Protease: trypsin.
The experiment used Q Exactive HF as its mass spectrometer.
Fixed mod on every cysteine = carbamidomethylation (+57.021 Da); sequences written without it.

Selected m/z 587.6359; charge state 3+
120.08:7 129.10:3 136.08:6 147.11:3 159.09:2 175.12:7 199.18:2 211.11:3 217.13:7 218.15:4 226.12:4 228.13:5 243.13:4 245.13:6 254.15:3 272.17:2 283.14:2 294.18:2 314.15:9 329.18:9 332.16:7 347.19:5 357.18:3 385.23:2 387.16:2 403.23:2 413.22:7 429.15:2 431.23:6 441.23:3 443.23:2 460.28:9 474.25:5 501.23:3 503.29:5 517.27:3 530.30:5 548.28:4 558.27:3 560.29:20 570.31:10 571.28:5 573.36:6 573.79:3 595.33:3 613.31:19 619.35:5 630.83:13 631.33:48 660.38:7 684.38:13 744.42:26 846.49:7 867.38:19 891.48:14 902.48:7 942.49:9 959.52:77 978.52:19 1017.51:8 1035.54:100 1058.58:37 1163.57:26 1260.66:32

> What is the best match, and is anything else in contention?
  VQWSPQGSFLATFHR (almost certain, 99%)

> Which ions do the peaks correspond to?
120.08 immonium F; 159.09 immonium W; 175.12 y1; 211.11 b2-NH3; 226.12 internal-PQ; 228.13 b2; 283.14 internal-PQG; 560.29 y4; 573.79 y10-NH3²⁺; 630.83 y11²⁺; 631.33 y5; 744.42 y6; 891.48 y7; 978.52 y8; 1035.54 y9; 1260.66 y11

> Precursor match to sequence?
Compared with the calculated m/z (587.6338), the error amounts to +3.6 ppm.